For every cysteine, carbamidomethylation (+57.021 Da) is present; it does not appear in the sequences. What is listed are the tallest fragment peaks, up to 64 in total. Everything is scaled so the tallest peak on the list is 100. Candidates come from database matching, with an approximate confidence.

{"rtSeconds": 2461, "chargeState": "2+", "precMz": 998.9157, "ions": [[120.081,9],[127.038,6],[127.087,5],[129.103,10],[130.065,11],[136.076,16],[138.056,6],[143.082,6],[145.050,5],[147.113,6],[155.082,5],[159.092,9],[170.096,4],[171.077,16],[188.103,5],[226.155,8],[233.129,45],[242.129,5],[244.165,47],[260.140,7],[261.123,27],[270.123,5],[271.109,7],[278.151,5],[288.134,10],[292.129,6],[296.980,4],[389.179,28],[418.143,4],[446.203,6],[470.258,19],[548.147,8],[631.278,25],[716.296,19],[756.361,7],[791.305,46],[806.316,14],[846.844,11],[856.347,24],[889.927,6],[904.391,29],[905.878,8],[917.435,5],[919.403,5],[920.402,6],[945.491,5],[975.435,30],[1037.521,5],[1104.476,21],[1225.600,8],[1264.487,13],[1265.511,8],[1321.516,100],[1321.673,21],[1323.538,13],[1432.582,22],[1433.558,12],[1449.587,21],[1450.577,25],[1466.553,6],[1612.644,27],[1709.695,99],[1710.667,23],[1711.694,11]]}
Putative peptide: no reliable match

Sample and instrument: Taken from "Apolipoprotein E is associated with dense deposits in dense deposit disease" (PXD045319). The biological source of the sample is Homo sapiens. FFPE kidney sections; glomeruli laser-microdissected, heat-extracted in Tris/zwittergent, reduced (TCEP), alkylated, trypsin/LysC digested; nanoLC C18 80-min gradient, DDA on Orbitrap Exploris 480 or Q Exactive HF. Experimental condition: material: laser-microdissected glomeruli (FFPE kidney biopsy). The protease here was trypsin.